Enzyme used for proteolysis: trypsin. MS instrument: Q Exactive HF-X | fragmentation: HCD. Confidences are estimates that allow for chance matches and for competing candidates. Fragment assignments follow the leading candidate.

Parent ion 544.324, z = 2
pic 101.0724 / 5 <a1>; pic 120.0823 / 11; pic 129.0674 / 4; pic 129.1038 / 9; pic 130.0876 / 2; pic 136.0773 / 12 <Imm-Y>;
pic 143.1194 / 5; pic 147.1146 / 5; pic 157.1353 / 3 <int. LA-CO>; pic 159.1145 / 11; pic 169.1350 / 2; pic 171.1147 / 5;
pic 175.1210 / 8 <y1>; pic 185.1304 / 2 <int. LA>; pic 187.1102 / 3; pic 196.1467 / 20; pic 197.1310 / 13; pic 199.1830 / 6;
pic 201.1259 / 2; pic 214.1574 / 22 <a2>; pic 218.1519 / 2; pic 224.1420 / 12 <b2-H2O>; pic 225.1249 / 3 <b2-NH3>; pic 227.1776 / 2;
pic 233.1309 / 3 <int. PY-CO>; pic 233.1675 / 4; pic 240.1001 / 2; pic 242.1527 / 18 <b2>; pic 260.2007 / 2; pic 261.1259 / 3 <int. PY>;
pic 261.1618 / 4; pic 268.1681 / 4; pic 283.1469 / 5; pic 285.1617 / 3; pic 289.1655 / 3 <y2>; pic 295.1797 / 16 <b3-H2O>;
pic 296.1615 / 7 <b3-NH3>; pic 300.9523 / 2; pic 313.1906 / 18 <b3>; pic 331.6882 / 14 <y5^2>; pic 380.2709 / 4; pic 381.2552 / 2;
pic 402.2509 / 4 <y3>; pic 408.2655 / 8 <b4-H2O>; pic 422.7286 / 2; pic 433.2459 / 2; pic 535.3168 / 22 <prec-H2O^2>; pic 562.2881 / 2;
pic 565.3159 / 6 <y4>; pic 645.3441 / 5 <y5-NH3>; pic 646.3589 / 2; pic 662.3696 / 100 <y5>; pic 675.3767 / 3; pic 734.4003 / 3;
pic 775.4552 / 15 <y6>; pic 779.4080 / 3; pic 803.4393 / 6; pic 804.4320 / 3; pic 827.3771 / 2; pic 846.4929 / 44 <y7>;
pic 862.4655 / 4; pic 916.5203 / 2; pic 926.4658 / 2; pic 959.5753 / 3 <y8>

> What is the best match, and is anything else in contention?
QLALPYINR [almost certain, 99%]

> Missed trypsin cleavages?
Missed cleavages: none.

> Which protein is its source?
Nitrate ABC transporter ATPase (KII88_02730, A0AB35FXN2, Leuconostoc gelidum), residues 304 to 312 (not unique: other genes encoding it, 1).

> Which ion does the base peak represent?
At m/z 662.3696: y5, corresponding to the last 5 residues (PYINR), charge 1+.

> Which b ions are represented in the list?
b2 and b3.